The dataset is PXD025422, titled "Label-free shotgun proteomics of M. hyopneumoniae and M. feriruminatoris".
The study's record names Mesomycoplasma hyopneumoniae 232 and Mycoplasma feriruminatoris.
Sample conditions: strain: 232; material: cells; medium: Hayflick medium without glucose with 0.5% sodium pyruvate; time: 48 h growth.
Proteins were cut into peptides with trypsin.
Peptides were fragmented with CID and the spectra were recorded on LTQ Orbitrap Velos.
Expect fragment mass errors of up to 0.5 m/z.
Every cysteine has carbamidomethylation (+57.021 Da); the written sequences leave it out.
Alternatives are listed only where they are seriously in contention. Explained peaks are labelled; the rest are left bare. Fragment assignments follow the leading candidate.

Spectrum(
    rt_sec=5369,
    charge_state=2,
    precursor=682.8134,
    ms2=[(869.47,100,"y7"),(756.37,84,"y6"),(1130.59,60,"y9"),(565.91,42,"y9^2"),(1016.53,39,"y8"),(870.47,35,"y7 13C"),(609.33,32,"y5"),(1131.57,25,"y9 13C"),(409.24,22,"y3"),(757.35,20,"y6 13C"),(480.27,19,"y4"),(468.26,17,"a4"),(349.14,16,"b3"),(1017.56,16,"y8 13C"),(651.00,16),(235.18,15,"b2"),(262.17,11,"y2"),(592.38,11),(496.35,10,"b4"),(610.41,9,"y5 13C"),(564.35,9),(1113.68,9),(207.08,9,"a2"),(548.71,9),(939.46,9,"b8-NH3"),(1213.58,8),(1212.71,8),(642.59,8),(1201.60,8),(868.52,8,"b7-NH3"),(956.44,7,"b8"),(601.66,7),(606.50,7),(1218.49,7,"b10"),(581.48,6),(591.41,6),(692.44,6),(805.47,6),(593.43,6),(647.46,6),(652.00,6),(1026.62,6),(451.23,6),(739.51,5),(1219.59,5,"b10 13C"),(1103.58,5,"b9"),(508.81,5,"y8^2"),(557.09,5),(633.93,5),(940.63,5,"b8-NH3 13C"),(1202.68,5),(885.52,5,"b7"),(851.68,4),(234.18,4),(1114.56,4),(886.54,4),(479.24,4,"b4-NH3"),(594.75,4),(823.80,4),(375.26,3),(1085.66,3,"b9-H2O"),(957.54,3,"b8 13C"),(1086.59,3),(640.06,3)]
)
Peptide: YANFLM(ox)EAFDK, probability 99%
PTMs: oxidation on M6 | Formula: C63H89N13O19S | Intensity explained: 76% | Protein's organism: Mesomycoplasma hyopneumoniae | Residues whose order the peaks leave open: Y1-A2